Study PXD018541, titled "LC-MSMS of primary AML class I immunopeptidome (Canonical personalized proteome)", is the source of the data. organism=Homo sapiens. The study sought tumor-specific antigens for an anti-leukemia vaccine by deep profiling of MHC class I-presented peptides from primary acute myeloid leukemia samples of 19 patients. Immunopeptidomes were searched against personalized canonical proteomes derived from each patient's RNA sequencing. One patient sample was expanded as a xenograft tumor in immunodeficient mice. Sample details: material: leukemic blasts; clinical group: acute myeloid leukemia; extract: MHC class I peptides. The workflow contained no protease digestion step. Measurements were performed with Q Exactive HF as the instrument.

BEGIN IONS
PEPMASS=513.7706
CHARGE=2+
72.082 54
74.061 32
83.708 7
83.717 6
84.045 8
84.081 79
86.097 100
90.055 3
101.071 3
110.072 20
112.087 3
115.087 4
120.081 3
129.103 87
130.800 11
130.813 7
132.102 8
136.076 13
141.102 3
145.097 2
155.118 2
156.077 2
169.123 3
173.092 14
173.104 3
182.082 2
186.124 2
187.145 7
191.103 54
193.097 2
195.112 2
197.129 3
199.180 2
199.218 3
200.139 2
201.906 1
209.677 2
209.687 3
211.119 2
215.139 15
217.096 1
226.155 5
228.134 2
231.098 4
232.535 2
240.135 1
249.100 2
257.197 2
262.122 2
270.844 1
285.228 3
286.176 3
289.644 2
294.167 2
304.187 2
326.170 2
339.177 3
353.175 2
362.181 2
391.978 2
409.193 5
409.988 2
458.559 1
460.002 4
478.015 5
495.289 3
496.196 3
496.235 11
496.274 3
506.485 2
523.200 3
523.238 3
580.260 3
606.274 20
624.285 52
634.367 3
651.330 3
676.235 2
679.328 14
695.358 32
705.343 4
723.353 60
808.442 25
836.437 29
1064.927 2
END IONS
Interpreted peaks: V immonium = 72.082 | T immonium = 74.061 | L/I immonium = 86.097 | y1+ = 90.055 | H immonium = 110.072 | R-NH3 immonium = 112.087 | y2-H2O+ = 173.092 | IT-CO internal = 187.145 | y2+ = 191.103 | IT-H2O internal = 197.129 | IT internal = 215.139 | b4++ = 262.122 | y3-H2O+ = 286.176 | b2+ = 294.167 | y3+ = 304.187 | b6-H2O++ = 353.175 | b6++ = 362.181 | b3+ = 409.193 | b4+ = 523.238 | b5-H2O+ = 606.274 | b5+ = 624.285 | a6+ = 695.358 | b6-H2O+ = 705.343 | b6+ = 723.353 | a7+ = 808.442 | b7+ = 836.437
Rank 1: RHDNTVITA
Reliability: firm, 99%
Could also be: none
Monoisotopic mass: 1025.5254 Da
Matched intensity: 60%
Cleavages seen: 7 of 8
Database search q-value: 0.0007
Organism: Homo sapiens